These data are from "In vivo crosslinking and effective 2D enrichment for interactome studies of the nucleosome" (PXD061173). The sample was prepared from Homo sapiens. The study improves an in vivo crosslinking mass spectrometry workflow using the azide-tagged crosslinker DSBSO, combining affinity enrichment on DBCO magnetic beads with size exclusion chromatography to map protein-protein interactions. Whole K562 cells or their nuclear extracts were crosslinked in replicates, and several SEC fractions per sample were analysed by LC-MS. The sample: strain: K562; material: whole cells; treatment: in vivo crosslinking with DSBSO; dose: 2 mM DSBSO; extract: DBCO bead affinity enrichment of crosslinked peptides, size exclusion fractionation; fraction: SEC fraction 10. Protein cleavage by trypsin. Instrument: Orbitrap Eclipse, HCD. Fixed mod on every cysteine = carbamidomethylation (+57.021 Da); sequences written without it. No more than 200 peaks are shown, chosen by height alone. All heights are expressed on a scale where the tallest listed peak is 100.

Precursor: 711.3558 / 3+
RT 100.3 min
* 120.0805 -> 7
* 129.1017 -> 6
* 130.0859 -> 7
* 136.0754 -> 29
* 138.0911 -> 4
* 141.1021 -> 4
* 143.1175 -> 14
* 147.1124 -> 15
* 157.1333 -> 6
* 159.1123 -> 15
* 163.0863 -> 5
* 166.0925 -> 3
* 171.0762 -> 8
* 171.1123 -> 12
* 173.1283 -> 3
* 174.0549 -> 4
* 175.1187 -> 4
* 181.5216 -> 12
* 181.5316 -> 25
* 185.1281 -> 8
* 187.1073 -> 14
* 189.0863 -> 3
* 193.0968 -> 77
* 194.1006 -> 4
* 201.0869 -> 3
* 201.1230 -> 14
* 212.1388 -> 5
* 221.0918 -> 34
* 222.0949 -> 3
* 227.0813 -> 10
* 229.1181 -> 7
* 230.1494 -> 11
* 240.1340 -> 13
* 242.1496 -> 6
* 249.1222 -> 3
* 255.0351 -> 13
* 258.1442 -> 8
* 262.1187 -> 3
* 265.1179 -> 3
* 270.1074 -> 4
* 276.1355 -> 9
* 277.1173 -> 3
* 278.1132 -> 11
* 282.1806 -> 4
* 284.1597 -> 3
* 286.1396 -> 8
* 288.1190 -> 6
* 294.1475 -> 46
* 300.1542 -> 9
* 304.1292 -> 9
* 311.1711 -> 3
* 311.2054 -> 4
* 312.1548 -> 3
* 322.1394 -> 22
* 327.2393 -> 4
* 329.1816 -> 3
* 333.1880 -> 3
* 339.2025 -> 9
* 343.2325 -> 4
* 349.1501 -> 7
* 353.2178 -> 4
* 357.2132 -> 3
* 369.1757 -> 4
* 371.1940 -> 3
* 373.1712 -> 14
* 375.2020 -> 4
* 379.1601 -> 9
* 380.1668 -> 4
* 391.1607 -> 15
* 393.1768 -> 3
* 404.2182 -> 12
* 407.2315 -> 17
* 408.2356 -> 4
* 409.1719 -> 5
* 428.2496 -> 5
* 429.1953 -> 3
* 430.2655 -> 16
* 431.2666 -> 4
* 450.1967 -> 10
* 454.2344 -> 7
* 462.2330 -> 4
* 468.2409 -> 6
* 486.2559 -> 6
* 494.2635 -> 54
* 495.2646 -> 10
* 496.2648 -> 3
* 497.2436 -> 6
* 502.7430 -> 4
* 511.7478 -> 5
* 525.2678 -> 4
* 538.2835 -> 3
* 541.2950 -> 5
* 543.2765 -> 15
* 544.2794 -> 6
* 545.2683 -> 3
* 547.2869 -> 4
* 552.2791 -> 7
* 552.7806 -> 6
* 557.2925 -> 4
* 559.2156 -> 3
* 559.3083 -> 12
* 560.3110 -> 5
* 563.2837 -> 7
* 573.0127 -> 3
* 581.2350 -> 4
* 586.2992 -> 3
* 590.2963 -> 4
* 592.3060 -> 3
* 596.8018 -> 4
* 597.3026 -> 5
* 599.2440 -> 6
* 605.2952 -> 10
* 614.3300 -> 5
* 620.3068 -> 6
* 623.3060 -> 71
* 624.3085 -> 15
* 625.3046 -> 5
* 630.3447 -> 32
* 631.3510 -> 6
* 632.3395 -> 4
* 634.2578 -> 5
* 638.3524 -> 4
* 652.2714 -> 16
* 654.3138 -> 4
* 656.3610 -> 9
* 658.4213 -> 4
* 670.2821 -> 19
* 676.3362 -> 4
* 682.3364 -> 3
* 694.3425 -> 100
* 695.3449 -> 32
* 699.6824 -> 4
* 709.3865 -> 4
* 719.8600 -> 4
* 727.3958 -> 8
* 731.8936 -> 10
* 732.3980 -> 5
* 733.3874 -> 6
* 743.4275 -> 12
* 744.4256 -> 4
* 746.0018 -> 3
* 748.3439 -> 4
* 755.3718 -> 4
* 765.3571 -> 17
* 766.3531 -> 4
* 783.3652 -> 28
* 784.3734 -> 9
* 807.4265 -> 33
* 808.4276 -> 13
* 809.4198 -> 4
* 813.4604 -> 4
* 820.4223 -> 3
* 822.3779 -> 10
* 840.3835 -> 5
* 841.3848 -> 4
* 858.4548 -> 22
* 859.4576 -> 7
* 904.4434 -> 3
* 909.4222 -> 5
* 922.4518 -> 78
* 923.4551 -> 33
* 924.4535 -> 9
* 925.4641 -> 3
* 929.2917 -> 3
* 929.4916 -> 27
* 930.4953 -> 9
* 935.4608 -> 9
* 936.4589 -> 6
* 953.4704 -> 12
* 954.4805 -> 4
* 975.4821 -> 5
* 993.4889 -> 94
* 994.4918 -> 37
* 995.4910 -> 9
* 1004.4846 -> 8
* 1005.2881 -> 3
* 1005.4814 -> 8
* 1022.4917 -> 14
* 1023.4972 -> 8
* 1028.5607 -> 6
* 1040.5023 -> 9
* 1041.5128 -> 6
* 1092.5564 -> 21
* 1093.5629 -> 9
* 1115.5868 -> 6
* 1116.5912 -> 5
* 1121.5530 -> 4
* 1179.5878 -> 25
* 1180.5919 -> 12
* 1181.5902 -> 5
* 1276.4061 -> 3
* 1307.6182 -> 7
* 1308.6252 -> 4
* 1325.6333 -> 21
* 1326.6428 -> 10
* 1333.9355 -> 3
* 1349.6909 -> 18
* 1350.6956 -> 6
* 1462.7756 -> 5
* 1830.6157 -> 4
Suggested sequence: GYTSW(kyn)AIGLSVADLAESIM(ox)K
Posterior probability: 0.90
Modifications: oxidation to kynurenine on W5 and oxidation on M19; Elemental formula: C94H150N22O32S; Theoretical neutral mass: 2131.0507 Da; Mass error: -2.4 ppm; Matched intensity: 81%; Protein match: L-lactate dehydrogenase A chain (LDHA, P00338); Species: Homo sapiens; Neutral mass: 2131.046 Da; Order taken from the database: G1-Y2
Interpreted peaks: 129.1017 y1-H2O, 130.0859 y1-NH3, 136.0754 Y immonium, 143.1175 int(IG-CO), 147.1124 y1, 157.1333 int(AI-CO), 159.1123 int(SV-CO), 171.0762 int(TS-H2O), 171.1123 int(IG), 173.1283 int(LS-CO), 185.1281 int(AI), 187.1073 int(SV), 189.0863 int(TS), 193.0968 a2, 194.1006 a2 M+1, 201.0869 int(AE), 201.1230 int(LS), 221.0918 b2, 222.0949 b2 M+1, 229.1181 int(DL), 230.1494 y2-CH4SO, 240.1340 int(GLS-H2O), 242.1496 int(AIG), 258.1442 int(GLS), 262.1187 int(W(kyn)A), 265.1179 int(YT), 270.1074 int(AES-H2O), 276.1355 y2-H2O, 278.1132 int(SW(kyn)), 286.1396 int(VAD), 288.1190 int(AES), 294.1475 y2, 300.1542 int(ADL), 304.1292 b3-H2O, 312.1548 y5++, 322.1394 b3, 343.2325 y3-CH4SO, 349.1501 int(SW(kyn)A), 357.2132 int(GLSV), 371.1940 int(ADLA), 373.1712 int(SVAD), 375.2020 int(W(kyn)AI), 379.1601 int(TSW(kyn)), 380.1668 int(TSW(kyn)) M+1, 391.1607 b4-H2O, 404.2182 y7++, 407.2315 y3, 408.2356 y3 M+1, 409.1719 b4, 429.1953 int(DLAE), 430.2655 y4-CH4SO, 431.2666 y4-CH4SO M+1, 450.1967 int(TSW(kyn)A), 462.2330 int(SW(kyn)AI), 494.2635 y4, 495.2646 y4 M+1, 496.2648 y4 M+2, 497.2436 y9++, 559.3083 y5-CH4SO, 560.3110 y5-CH4SO M+1, 581.2350 b5-H2O, 590.2963 y11++, 599.2440 b5, 605.2952 y5-H2O, 623.3060 y5, 624.3085 y5 M+1, 630.3447 y6-CH4SO, 631.3510 y6-CH4SO M+1, 652.2714 b6-H2O, 670.2821 b6, 676.3362 y6-H2O, 694.3425 y6, 695.3449 y6 M+1, 731.8936 y14++, 732.3980 y14++ M+1, 743.4275 y7-CH4SO, 744.4256 y7-CH4SO M+1, 755.3718 a7, 765.3571 b7-H2O, 783.3652 b7, 784.3734 b7 M+1, 807.4265 y7, 808.4276 y7 M+1, 822.3779 b8-H2O, 840.3835 b8, 841.3848 b8 M+1, 858.4548 y8-CH4SO, 859.4576 y8-CH4SO M+1, 904.4434 y8-H2O, 922.4518 y8, 923.4551 y8 M+1, 924.4535 y8 M+2, 925.4641 y8 M+3, 929.4916 y9-CH4SO, 930.4953 y9-CH4SO M+1, 935.4608 b9-H2O, 936.4589 b9-H2O M+1, 953.4704 b9, 954.4805 b9 M+1, 975.4821 y9-H2O, 993.4889 y9, 994.4918 y9 M+1, 995.4910 y9 M+2, 1022.4917 b10-H2O, 1023.4972 b10-H2O M+1, 1028.5607 y10-CH4SO, 1040.5023 b10, 1041.5128 b10 M+1, 1092.5564 y10, 1093.5629 y10 M+1, 1115.5868 y11-CH4SO, 1116.5912 y11-CH4SO M+1, 1121.5530 b11-H2O, 1179.5878 y11, 1180.5919 y11 M+1, 1181.5902 y11 M+2, 1307.6182 b13-H2O, 1308.6252 b13-H2O M+1, 1325.6333 b13, 1326.6428 b13 M+1, 1349.6909 y13, 1350.6956 y13 M+1, 1462.7756 y14